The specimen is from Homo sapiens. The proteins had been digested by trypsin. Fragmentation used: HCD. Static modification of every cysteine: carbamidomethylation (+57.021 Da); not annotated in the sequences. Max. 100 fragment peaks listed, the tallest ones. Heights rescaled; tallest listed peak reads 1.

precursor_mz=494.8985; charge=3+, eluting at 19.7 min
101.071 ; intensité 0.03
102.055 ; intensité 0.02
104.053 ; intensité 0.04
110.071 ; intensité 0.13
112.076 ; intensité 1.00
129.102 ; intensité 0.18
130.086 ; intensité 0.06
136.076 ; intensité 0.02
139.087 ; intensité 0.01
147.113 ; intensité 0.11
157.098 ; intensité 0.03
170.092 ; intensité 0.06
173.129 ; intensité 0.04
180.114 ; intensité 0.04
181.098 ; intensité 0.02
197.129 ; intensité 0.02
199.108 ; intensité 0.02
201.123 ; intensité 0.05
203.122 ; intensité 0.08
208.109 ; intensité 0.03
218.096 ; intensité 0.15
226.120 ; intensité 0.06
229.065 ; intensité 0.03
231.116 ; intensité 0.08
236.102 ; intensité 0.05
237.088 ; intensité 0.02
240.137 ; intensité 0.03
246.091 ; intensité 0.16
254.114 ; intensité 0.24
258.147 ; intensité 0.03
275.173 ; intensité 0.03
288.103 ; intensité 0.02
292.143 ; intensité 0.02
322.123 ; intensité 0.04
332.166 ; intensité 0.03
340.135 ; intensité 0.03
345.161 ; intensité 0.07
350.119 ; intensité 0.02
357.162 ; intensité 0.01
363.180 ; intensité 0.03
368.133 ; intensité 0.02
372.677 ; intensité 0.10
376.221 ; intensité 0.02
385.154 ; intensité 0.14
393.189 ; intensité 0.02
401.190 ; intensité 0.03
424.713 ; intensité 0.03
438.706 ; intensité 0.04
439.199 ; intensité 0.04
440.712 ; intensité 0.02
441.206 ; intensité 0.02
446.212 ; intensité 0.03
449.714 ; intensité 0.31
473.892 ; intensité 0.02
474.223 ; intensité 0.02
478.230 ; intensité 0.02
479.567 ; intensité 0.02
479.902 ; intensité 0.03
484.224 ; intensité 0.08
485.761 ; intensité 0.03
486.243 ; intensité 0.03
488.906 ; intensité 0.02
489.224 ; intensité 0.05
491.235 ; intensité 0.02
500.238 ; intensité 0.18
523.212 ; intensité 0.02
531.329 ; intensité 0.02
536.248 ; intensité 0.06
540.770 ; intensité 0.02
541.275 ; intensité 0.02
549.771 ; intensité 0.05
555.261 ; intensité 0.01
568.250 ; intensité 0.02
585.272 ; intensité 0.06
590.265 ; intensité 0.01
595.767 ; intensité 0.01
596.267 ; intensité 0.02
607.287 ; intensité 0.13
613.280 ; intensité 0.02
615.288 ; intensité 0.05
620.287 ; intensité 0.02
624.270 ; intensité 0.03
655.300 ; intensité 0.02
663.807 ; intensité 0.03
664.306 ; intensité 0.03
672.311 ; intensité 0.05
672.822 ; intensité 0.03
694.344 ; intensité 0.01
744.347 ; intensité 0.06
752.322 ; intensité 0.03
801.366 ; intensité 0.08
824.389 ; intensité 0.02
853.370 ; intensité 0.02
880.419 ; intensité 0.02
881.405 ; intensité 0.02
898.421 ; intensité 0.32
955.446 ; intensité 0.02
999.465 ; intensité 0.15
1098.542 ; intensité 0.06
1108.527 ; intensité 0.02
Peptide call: [+42.0106]-PNMVTPGHACTQK (99%)
Calculated monoisotopic mass: 1481.6755 Da
Backbone bonds with an ion: 12 of 12
Protein match: Fructose-bisphosphate aldolase A (ALDOA, P04075)
Precursor neutral mass: 1481.674 Da
Fragment ions: imm. Q (101.071), imm. M (104.053), imm. H (110.071), a1 (112.076), y1-18 (129.102), y1-17 (130.086), y1 (147.113), int. VT-28 (173.129), int. TP-18 (181.098), int. TP (199.108), int. VT (201.123), int. MV-28 (203.122), int. NM-28 (218.096), a2 (226.120), int. MV (231.116), b2-18 (236.102), b2-17 (237.088), int. NM (246.091), b2 (254.114), y2-17 (258.147), y2 (275.173), int. PGH (292.143), int. MVT (332.166), int. NMV (345.161), a3 (357.162), int. PGHA (363.180), b3-17 (368.133), y6(2+) (372.677), y3 (376.221), b3 (385.154), int. TPGH (393.189), y7(2+) (401.190), b8(2+) (438.706), y8-18(2+) (440.712), y8-17(2+) (441.206), y8(2+) (449.714), b9(2+) (474.223), b4 (484.224), prec-17(3+) (489.224), y9-18(2+) (491.235), y9(2+) (500.238), int. PGHAC (523.212), y4 (536.248), y10-18(2+) (540.770), y10-18(2+) 13C (541.275), y10(2+) (549.771), b5-17 (568.250), b5 (585.272), y5-17 (590.265), b11-18(2+) (595.767), b11-18(2+) 13C (596.267), y5 (607.287), y11(2+) (615.288), y12-17(2+) (663.807), b6-18 (664.306), y12(2+) (672.311), y6 (744.347), y7 (801.366), y8-18 (880.419), y8-17 (881.405), y8 (898.421), y9 (999.465), y10 (1098.542)